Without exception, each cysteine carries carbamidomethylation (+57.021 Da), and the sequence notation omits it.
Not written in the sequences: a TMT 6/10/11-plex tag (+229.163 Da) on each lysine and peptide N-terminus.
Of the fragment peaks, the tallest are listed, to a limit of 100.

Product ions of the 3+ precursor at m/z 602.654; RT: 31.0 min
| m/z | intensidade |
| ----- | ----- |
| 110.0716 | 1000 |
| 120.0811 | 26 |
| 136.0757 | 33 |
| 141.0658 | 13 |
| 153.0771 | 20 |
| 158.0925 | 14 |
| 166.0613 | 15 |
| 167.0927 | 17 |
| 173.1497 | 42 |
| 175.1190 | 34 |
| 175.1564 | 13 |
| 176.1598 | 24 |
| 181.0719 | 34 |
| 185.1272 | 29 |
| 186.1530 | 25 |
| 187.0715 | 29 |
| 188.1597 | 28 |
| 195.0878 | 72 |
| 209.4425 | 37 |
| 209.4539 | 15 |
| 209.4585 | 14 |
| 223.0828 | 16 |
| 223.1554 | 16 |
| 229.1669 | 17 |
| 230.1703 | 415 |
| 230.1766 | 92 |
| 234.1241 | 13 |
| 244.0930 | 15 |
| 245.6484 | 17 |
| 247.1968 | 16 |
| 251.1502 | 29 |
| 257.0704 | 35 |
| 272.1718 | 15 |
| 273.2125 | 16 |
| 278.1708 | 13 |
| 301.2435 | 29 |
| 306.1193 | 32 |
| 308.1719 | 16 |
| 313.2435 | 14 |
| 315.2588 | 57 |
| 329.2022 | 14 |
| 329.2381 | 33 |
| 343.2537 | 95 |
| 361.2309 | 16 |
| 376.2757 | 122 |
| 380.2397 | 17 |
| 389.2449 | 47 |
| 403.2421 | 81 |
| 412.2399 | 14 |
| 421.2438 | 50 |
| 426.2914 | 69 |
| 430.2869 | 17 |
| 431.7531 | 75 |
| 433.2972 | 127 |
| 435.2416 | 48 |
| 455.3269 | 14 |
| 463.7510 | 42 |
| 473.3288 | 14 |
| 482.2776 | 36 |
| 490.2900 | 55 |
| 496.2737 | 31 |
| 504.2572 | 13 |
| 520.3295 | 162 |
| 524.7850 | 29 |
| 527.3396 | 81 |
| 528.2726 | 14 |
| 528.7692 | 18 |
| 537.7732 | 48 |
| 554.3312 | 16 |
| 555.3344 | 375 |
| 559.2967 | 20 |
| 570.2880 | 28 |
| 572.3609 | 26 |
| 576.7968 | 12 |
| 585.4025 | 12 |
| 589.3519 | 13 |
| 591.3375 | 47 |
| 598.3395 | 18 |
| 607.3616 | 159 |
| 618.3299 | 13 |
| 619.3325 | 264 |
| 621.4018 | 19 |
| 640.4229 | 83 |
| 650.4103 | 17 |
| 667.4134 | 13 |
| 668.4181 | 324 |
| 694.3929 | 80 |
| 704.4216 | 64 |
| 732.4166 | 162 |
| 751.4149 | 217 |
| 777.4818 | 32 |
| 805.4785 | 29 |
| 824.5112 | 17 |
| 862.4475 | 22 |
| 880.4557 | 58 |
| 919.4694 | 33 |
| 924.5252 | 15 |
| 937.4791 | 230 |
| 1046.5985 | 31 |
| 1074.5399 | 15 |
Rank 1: LM[+15.9949]ELHGEGSSSGK - 99%
Modifications: oxidation on M2; Molecular formula: C70[13C]8H130N18[15N]2O26S; Monoisotopic mass: 1804.9395 Da; Matched intensity: 73%; Cleavages seen: 12 of 12; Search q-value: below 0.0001; From protein: Small ribosomal subunit protein eS1 (RPS3A, P61247); Location: 228-240; Organism: Homo sapiens; Residues the ladder does not order: none
Explained peaks:
imm. H: 110.0716
tag ion: 230.1703
b3-CH4SO: 555.3344
b4-CH4SO: 668.4181
b3: 619.3325
y8: 937.4791
y6: 751.4149
y3: 520.3295
b4: 732.4166
y4: 607.3616
y2: 433.2972
y1: 376.2757
b1: 343.2537
y5: 694.3929
int. HG: 195.0878
b2-CH4SO: 426.2914
a4: 704.4216
y7: 880.4557
a1: 315.2588
b2: 490.2900
b5^2: 435.2416
y9^2: 537.7732
a3: 591.3375
b6^2: 463.7510
y8-H2O: 919.4694
int. LH: 251.1502
int. GE: 187.0715
b5-CH4SO: 805.4785
y7-H2O: 862.4475
y9-H2O^2: 528.7692
int. HG-CO: 167.0927
int. LH-CO: 223.1554
int. LHG: 308.1719
y9: 1074.5399
int. GEG: 244.0930
b7^2: 528.2726
y4-H2O: 589.3519

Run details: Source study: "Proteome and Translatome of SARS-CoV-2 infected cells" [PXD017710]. Origin (species): Homo sapiens. Methanol/chloroform precipitation, urea lysis, LysC/trypsin digestion, C18 SepPak desalting, TMT labelling, pooling, high-pH reversed-phase fractionation (8 fractions); Q Exactive HF. Recorded for this sample: run type: fraction series; material: cells; fraction: 7. The protease here was trypsin. These are HCD spectra acquired on Q Exactive HF.